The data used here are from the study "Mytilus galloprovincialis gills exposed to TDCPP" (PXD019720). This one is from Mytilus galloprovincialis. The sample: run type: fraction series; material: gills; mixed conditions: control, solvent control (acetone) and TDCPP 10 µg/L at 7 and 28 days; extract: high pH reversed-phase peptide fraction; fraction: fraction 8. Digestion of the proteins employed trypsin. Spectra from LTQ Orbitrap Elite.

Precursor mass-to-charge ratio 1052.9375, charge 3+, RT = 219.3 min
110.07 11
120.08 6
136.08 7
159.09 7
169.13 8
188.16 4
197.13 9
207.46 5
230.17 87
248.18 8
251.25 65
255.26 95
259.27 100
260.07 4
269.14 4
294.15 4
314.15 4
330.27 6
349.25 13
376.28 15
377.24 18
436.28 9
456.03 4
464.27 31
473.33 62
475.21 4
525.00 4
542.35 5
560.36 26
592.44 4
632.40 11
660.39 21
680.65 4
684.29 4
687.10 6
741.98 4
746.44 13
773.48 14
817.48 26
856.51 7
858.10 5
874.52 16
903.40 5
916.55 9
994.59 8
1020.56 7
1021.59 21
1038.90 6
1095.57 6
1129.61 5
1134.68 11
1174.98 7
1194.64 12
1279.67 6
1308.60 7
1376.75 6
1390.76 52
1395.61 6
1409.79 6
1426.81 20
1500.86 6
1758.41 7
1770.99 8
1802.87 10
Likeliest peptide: (+229.16)-FSPVLTFLSSTK(+229.16)PVYDVAWSPK(+229.16)
Confidence: firm, 99%
Calculated mass: 3155.7879 Da; Share of listed intensity explained: 53%; Backbone bonds with an ion: 16 of 21; Measured neutral mass: 3155.791 Da; Order not shown by the fragments: P3-V4, S9-T11, P13-V14, Y15-D16
Assignments: 120.08 = imm F | 136.08 = imm Y | 159.09 = imm W | 169.13 = PV-CO internal | 197.13 = PV internal | 230.17 = tag ion | 349.25 = a1+ | 376.28 = y1+ | 377.24 = b1+ | 436.28 = a2+ | 464.27 = b2+ | 473.33 = y2+ | 542.35 = y3-H2O+ | 560.36 = y3+ | 632.40 = a4+ | 660.39 = b4+ | 746.44 = y4+ | 773.48 = b5+ | 817.48 = y5+ | 856.51 = b6-H2O+ | 874.52 = b6+ | 916.55 = y6+ | 1021.59 = b7+ | 1134.68 = b8+ | 1194.64 = y8+ | 1390.76 = y10+ | 1409.79 = b11+